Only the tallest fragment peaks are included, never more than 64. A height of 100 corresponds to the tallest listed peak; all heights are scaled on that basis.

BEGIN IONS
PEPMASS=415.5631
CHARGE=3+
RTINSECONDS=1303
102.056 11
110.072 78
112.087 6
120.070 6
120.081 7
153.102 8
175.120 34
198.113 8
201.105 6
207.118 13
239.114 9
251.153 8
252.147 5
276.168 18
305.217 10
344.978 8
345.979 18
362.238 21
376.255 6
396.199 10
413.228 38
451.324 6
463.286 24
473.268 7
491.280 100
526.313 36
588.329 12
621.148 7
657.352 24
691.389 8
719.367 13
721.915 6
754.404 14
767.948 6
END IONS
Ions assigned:
| m/z | ion |
|---|---|
| 175.120 | y1 +R |
| 276.168 | y2 +T |
| 413.228 | y3 +H |
| 207.118 | y3(2+) |
| 526.313 | y4 +L |
| 657.352 | y5 +M |
| 754.404 | y6 +P |
| 362.238 | b1 +[+304.2071]-G |
| 491.280 | b2 +E |
| 588.329 | b3 +P |
| 719.367 | b4 +M |
| 396.199 | y3-NH3 |
| 198.113 | y3-H2O(2+) |
| 473.268 | b2-H2O |
| 463.286 | a2 |
| 239.114 | internal HT |
| 251.153 | internal LH |
| 102.056 | immonium E |
| 110.072 | immonium H |
| 112.087 | immonium R-NH3 |
| 305.217 | cleaved tag |
Rank 1: [+304.2071]-GEPMLHTR 0.99
Modifications: a TMTpro tag on the N-terminus
Calculated monoisotopic mass: 1243.6668 Da
Mass error: +0.6 ppm
Intensity explained: 83%
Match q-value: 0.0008
Protein: RNA polymerase II subunit A C-terminal domain phosphatase (Ctdp1, Q7TSG2)
Residues: 217-224
Species: Mus musculus
Observed mass: 1243.667 Da
Residues whose order the peaks leave open: none

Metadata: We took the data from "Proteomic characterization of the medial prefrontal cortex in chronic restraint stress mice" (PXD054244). The sample was prepared from Mus musculus. Conditions of this sample: material: medial prefrontal cortex. Peptides were produced with trypsin as the protease. Analysis was carried out on Orbitrap Fusion Lumos.